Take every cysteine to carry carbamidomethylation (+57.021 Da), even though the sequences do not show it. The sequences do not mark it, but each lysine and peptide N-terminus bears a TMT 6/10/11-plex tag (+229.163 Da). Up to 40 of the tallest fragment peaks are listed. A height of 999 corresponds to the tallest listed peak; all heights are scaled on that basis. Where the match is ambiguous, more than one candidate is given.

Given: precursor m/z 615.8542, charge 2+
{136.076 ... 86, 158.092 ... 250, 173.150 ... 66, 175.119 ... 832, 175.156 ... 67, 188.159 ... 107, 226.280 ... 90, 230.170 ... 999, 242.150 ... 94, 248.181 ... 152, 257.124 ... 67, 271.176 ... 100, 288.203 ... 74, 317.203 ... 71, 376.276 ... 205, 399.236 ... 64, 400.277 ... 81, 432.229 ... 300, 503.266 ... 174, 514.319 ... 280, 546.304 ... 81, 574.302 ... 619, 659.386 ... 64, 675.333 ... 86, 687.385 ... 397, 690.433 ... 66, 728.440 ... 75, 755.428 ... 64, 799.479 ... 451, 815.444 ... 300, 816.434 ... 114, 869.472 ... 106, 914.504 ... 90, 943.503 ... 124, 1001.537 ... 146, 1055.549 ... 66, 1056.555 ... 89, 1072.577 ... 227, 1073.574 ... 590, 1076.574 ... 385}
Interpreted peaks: 175.12 y1 +R; 288.20 y2 +L; 728.44 y6; 799.48 y7 +A; 914.50 y8 +D; 317.20 b1 +S; 432.23 b2 +D; 503.27 b3 +A; 574.30 b4 +A; 687.39 b5 +L; 815.44 b6 +Q; 943.50 b7 +Q; 158.09 y1-NH3; 271.18 y2-NH3; 399.24 y3-NH3; 546.30 a4; 242.15 int(LQ); 257.12 int(QQ); 230.17 whole tag
Hits:
#1 SDAALQQLR [0.99]
Modifications: only the fixed ones; Calculated mass: 1229.6931 Da; Intensity explained: 62%; Bonds covered: 8 of 8; Protein: Fanconi anemia group G protein (FANCG, O15287); Species: Homo sapiens; Residues whose order the peaks leave open: none

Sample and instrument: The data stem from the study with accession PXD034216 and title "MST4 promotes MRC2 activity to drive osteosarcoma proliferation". The sample derives from Homo sapiens. Sample conditions: strain: SaOS-2; material: osteosarcoma cells; tmt mix: MST4 overexpression and empty vector control, three replicates each. Cleaved with trypsin. Instrument used: Orbitrap Fusion. Fragmentation used: HCD.